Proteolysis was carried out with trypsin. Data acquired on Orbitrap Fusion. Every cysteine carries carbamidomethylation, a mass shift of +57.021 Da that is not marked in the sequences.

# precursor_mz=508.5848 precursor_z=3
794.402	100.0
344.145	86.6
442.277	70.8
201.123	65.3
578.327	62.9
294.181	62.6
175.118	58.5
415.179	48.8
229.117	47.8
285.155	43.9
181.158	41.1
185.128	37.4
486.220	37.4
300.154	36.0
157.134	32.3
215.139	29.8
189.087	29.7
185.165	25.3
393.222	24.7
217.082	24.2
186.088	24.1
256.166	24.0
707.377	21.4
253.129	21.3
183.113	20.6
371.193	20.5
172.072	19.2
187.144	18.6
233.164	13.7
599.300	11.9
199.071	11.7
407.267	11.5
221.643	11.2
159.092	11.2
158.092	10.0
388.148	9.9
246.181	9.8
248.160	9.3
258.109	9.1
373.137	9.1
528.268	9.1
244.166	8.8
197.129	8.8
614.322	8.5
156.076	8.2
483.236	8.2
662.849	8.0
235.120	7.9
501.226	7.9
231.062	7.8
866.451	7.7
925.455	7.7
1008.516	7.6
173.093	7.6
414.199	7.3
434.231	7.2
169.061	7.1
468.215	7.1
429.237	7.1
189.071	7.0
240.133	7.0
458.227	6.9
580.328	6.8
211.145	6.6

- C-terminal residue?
  K = lysine.

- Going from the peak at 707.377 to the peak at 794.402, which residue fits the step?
  A gap of 87.025 fits serine (S), residue mass 87.032.

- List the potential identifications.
  LDDIAAMSEGNLFK [firm, 99%]

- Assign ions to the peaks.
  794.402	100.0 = y7
344.145	86.6 = b3
442.277	70.8 = unassigned
201.123	65.3 = a2
578.327	62.9 = y5
294.181	62.6 = y2
175.118	58.5 = unassigned
415.179	48.8 = int DDIA
229.117	47.8 = b2
285.155	43.9 = int GNL
181.158	41.1 = unassigned
185.128	37.4 = unassigned
486.220	37.4 = unassigned
300.154	36.0 = int DIA
157.134	32.3 = unassigned
215.139	29.8 = unassigned
189.087	29.7 = unassigned
185.165	25.3 = unassigned
393.222	24.7 = unassigned
217.082	24.2 = unassigned
186.088	24.1 = unassigned
256.166	24.0 = int IAA
707.377	21.4 = y6
253.129	21.3 = unassigned
183.113	20.6 = unassigned
371.193	20.5 = int DIAA
172.072	19.2 = unassigned
187.144	18.6 = unassigned
233.164	13.7 = unassigned
599.300	11.9 = b6
199.071	11.7 = unassigned
407.267	11.5 = y3
221.643	11.2 = unassigned
159.092	11.2 = unassigned
158.092	10.0 = unassigned
388.148	9.9 = int SEGN
246.181	9.8 = unassigned
248.160	9.3 = unassigned
258.109	9.1 = unassigned
373.137	9.1 = unassigned
528.268	9.1 = b5
244.166	8.8 = unassigned
197.129	8.8 = unassigned
614.322	8.5 = unassigned
156.076	8.2 = unassigned
483.236	8.2 = unassigned
662.849	8.0 = unassigned
235.120	7.9 = unassigned
501.226	7.9 = unassigned
231.062	7.8 = unassigned
866.451	7.7 = unassigned
925.455	7.7 = y8
1008.516	7.6 = unassigned
173.093	7.6 = unassigned
414.199	7.3 = int EGNL
434.231	7.2 = unassigned
169.061	7.1 = unassigned
468.215	7.1 = unassigned
429.237	7.1 = unassigned
189.071	7.0 = unassigned
240.133	7.0 = unassigned
458.227	6.9 = unassigned
580.328	6.8 = unassigned
211.145	6.6 = unassigned